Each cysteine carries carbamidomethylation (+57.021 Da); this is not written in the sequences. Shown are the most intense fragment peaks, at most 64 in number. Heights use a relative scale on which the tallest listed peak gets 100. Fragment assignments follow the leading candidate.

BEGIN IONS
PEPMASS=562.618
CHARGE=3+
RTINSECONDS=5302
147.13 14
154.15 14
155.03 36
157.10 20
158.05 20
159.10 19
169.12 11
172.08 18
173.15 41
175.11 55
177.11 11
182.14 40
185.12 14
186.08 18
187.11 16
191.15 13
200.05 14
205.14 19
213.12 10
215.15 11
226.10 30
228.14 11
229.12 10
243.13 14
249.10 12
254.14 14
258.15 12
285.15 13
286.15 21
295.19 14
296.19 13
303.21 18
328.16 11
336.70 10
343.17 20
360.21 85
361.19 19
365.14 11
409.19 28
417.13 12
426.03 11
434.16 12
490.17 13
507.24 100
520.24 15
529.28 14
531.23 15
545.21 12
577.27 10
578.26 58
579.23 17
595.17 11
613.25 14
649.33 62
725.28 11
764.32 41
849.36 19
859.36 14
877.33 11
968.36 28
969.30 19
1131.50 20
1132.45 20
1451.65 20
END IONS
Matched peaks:
  157.10 y1-H2O+ or b3++
  158.05 y1-NH3+
  172.08 a2+
  175.11 y1+
  182.14 b2-H2O+
  200.05 b2+
  228.14 y2-H2O+
  254.14 y5++
  285.15 a3+ or y3-H2O+
  286.15 y3-NH3+
  295.19 b3-H2O+
  303.21 y3+
  343.17 y4-NH3+
  360.21 y4+
  361.19 y4+ iso1
  409.19 b4-H2O+
  490.17 y5-NH3+
  507.24 y5+
  520.24 y15+++
  578.26 y6+
  579.23 y6+ iso1
  649.33 y7+
  764.32 y8+
  968.36 y10+
  969.30 y10+ iso1
  1131.50 y11+
Best hit: QALNKYGFDAAFGGAR (99%)
Share of listed intensity explained: 58%
Cleavages seen: 11 of 15
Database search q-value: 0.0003
Protein match: Sulfate adenylyltransferase subunit 2 (cysD, Q8X7X4)
Position in protein: 121-136
Taxon: Escherichia coli

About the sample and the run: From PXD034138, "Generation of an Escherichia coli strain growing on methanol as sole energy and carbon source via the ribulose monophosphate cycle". Sample from Escherichia coli. Sample details: material: cells. Digestion: trypsin. Run on Orbitrap Fusion Lumos. MS2 resolution: low (0.5 m/z tolerance).